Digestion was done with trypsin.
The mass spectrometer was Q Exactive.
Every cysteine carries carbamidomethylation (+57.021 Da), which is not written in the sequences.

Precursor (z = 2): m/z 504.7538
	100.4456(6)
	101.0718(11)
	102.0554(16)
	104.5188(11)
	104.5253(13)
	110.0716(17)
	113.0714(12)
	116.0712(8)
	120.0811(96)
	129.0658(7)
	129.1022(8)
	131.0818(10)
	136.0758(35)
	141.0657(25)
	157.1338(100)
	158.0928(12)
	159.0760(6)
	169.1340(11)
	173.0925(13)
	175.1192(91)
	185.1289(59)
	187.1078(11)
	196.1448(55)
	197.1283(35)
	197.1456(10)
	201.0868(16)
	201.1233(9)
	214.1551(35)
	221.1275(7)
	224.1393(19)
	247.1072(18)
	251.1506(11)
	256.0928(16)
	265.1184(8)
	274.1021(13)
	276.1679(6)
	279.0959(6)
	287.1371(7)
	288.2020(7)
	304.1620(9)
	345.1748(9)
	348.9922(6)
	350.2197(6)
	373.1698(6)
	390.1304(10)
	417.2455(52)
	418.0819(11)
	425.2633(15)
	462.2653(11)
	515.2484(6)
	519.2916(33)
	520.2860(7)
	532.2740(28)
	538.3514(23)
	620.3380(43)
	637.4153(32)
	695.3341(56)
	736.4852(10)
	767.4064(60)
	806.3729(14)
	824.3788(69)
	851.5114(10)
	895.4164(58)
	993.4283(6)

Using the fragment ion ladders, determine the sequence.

Precursor (2+) at m/z 504.7538: neutral mass 1007.493 Da.

y ladder, starting at 19.018 for water plus a proton, read from the C-terminus:
y1 175.1192: +156.1014 = R
y2 304.1620: +129.0428 = E
y3 417.2455: +113.0835 = L/I
y4 532.2740: +115.0285 = D
y5 695.3341: +163.0601 = Y
y6 824.3788: +129.0447 = E
y7 895.4164: +71.0376 = A
Delta mass, final y ion to intact peptide (MH+): 113.08 = L/I

The matched peptide is LAEYDLER, calculated mass 1007.492 Da. The steps do not tell L from I, so the letters chosen there are not shown by the ladders.

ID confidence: near certain, 99%
Assignments:
y(1)	175.12
y(2)	304.16
y(3)	417.25
y(4)	532.27
y(5)	695.33
y(6)	824.38
y(7)	895.42
b(2)	185.13
y(1)-NH3	158.09
y(2)-NH3	287.14
y(4)-NH3	515.25
y(6)-H2O	806.37
a(2)	157.13
internal AE-CO	173.09
internal AE	201.09
internal YD	279.10
imm. E	102.06
imm. Y	136.08